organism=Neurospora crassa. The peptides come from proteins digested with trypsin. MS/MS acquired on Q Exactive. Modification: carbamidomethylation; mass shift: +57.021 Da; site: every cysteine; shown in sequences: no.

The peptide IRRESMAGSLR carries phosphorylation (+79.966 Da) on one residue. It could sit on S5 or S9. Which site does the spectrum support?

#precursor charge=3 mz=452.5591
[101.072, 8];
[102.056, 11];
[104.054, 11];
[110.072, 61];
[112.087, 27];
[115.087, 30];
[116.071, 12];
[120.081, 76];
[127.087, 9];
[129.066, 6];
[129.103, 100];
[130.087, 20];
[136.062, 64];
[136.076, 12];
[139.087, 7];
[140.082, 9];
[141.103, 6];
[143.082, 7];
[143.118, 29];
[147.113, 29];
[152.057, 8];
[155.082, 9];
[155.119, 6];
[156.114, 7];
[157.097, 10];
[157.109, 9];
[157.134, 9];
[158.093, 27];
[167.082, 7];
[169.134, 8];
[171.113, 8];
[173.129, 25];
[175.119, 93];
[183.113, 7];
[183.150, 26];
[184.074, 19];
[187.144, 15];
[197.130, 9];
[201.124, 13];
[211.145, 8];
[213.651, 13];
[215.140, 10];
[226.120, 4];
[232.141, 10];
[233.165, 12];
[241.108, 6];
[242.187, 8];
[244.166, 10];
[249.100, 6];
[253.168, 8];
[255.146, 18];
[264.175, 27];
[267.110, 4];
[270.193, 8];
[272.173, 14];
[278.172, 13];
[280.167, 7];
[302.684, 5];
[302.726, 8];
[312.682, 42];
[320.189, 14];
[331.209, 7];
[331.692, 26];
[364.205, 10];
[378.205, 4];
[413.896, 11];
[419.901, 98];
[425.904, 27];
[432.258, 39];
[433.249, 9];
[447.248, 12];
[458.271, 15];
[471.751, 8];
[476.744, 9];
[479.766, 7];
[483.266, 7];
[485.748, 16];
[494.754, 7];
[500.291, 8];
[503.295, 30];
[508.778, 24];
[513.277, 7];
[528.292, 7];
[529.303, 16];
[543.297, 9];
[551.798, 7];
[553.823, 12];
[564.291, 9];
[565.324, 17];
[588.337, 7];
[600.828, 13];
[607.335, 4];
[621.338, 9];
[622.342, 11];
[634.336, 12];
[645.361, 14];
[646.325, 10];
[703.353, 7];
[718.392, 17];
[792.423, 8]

site: S5 | peptide: IRRES[Phospho]MAGSLR. On the basis of y4 at 432.258, y5 at 503.295 and y6 at 634.336, the site that fits is S5, not S9.

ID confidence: 99%
Identified fragments: p-H3PO4^3 419.901, y1 175.119, b5-H3PO4^2 312.682, y4 432.258, y5 503.295, imm(R-NH3) 112.087, y1-NH3 158.093, b9-H3PO4^2 485.748, b4^2 278.172, b3^2 213.651, y6 634.336, imm(M) 104.054, imm(E) 102.056, y1-H2O 157.109, b2-NH3^2 127.087, b2 270.193, b2-NH3 253.168, y7-H3PO4 703.353, y9-H3PO4^2 494.754, b6-H3PO4^2 378.205